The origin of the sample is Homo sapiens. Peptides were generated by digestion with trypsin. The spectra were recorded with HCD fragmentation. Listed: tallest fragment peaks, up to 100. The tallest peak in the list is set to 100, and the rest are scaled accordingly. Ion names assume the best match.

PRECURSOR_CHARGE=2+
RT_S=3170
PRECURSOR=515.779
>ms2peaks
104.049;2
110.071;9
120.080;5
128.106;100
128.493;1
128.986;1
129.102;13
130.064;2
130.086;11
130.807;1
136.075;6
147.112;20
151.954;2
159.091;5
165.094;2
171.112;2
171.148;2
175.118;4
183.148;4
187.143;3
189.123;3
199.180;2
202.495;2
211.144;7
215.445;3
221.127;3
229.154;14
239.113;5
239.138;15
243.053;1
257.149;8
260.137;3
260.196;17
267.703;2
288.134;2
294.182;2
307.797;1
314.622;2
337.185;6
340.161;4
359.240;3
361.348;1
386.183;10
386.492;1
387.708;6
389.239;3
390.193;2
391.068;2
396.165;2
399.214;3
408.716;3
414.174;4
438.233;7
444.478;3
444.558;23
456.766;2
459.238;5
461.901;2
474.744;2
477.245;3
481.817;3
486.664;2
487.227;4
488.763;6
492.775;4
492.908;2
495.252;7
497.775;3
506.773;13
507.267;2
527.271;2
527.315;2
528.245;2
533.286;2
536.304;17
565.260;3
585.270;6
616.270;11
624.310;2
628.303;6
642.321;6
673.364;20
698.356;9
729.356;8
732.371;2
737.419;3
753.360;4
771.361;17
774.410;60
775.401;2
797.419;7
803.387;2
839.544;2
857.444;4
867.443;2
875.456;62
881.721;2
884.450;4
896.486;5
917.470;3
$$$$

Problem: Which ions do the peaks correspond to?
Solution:
- y1, 147.112
- y2, 260.196
- y3, 389.239
- y4, 536.304
- y5, 673.364
- y5^2, 337.185
- y6, 774.410
- y6^2, 387.708
- y7, 875.456
- y7^2, 438.233
- b2, 257.149
- b4, 495.252
- b5, 642.321
- b6, 771.361
- b6^2, 386.183
- b7, 884.450
- y1-H2O, 129.102
- y1-NH3, 130.086
- y7-H2O, 857.444
- b2-H2O, 239.138
- b4-H2O, 477.245
- b5-H2O, 624.310
- b6-H2O, 753.360
- a1, 128.106
- a2, 229.154
- parent-H2O^2, 506.773
- parent-NH3^2, 507.267
- internal TH, 239.113
- internal TTH, 340.161
- internal HFE-H2O, 396.165
- internal HFE, 414.174
- internal TTHF, 487.227
- H immonium, 110.071
- F immonium, 120.080

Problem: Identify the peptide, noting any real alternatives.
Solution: [+42.0106]-ITTHFELK (99%)

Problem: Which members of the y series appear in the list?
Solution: y1, y2, y3, y4, y5, y6 and y7.

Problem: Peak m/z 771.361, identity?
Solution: At m/z 771.361 the ion is b6, which denotes the first 6 residues (ITTHFE), charge 1+.

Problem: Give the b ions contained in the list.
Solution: b2, b4, b5, b6 and b7.

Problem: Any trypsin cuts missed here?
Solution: Missed sites: 0.